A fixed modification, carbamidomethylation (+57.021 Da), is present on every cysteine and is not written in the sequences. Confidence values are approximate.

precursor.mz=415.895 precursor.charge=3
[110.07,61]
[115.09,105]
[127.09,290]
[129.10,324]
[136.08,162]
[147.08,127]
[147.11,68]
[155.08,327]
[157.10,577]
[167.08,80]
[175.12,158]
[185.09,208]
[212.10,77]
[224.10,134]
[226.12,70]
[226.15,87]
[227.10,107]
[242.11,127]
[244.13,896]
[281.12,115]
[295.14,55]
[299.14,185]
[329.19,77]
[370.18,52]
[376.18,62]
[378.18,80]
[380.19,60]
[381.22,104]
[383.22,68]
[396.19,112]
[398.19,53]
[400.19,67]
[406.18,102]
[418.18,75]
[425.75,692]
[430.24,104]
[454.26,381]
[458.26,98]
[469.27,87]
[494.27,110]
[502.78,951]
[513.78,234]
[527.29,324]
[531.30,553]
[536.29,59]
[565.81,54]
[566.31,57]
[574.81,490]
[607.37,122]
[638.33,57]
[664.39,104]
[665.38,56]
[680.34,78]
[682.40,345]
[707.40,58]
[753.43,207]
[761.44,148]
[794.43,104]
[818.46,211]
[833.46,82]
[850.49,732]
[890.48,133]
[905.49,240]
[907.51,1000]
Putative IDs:
* PSGPGPAGRPKPQ | 99%
PTMs: none | Theoretical neutral mass: 1244.6626 Da | Matched intensity: 73% | Cleavages seen: 10 of 12 | Source protein: Synapsin-1 (SYN1, P17600) | Order not shown by the fragments: G8-R9, P10-K11
Ion assignments: y9 = 907.51 | y10^2 = 502.78 | y2 = 244.13 | y8 = 850.49 | y8^2 = 425.75 | a2 = 157.10 | y11^2 = 531.30 | y12^2 = 574.81 | y9^2 = 454.26 | y6 = 682.40 | int(GP) = 155.08 | int(GP-CO) = 127.09 | b2 = 185.09 | y7 = 753.43 | int(SGPG) = 299.14 | b3-H2O = 224.10 | y9-NH3 = 890.48 | y1 = 147.08 | b3 = 242.11 | int(PAGRPK) = 607.37 | b5 = 396.19 | y10-NH3^2 = 494.27 | y2-NH3 = 227.10 | int(PK) = 226.15 | y4 = 469.27 | y8-NH3 = 833.46 | b2-H2O = 167.08 | b5-H2O = 378.18 | int(GPG) = 212.10 | y2-H2O = 226.12 | b9-H2O^2 = 380.19 | int(PGPAGR) = 536.29 | y12-H2O^2 isotope = 566.31 | y12-H2O^2 = 565.81

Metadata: Origin (species): Homo sapiens. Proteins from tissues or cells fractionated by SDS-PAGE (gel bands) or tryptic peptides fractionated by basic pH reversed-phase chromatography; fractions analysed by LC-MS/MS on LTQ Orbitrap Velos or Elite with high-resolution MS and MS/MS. Sample conditions: clinical group: histologically normal; time: adult; material: frontal cortex; extract: basic reversed-phase peptide fractionation; method: basic reversed-phase fractionation, LTQ Orbitrap Elite; fraction: 04. The experiment used HCD for fragmentation.